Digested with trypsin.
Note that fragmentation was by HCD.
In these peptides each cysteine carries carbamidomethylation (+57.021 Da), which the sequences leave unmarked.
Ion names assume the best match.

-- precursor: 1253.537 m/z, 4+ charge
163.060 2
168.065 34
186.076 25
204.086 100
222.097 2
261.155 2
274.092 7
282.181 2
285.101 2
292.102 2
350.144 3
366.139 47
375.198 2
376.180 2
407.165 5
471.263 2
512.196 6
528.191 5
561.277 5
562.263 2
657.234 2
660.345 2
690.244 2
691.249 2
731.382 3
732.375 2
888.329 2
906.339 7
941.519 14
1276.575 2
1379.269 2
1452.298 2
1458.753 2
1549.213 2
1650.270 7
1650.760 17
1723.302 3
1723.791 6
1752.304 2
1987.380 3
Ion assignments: none
Proposed peptide: unknown
Precursor neutral mass: 5010.119 Da